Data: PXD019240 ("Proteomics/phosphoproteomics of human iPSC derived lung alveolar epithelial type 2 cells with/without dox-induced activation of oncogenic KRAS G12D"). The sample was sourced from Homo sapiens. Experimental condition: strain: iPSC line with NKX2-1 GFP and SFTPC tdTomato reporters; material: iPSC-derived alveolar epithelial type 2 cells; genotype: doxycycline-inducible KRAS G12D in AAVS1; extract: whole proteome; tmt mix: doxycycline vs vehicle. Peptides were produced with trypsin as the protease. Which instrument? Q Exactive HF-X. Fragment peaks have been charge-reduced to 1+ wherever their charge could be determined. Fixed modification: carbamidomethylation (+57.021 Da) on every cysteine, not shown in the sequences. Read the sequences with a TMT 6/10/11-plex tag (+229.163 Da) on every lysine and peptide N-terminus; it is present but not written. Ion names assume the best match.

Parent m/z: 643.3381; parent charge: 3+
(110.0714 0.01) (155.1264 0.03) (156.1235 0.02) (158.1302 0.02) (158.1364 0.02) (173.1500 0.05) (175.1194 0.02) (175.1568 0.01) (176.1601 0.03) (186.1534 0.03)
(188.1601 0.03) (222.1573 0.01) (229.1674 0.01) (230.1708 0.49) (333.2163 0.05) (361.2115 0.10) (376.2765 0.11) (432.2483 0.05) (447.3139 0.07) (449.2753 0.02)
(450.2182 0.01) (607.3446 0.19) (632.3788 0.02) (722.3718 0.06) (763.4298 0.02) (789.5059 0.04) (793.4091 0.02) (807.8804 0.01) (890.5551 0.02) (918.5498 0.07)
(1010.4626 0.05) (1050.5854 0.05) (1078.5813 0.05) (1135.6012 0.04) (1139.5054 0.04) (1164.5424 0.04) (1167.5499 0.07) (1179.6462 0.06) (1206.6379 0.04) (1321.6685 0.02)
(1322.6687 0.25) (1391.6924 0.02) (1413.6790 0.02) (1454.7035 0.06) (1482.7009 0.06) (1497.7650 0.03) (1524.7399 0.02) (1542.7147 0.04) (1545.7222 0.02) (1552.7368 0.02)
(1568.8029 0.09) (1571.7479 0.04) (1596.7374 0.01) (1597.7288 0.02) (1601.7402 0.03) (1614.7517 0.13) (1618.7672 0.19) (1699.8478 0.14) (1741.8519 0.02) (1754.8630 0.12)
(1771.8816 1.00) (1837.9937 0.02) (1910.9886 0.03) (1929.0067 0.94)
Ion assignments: [(376.2765, "y1+"), (447.3139, "y2+"), (607.3446, "y3+"), (722.3718, "y4+"), (793.4091, "y5+"), (1010.4626, "y7+"), (1139.5054, "y8+"), (361.2115, "b1+"), (432.2483, "b2+"), (789.5059, "b3+"), (918.5498, "b4+"), (1078.5813, "b5+"), (1135.6012, "b6+"), (1206.6379, "b7+"), (1321.6685, "b8+"), (1552.7368, "b10+"), (333.2163, "a1+"), (890.5551, "a4+"), (1050.5854, "a5+"), (1524.7399, "a10+"), (230.1708, "cleaved tag")]
Best hit: MAKECGADCAK [near certain, 99%]
Cleavages seen: 10 of 10; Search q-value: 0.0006; Protein match: N-acetylneuraminate-9-phosphate synthase (NANS, Q9NR45); Protein positions: 42-52; Organism: Homo sapiens; Order not fixed by the main ion series: none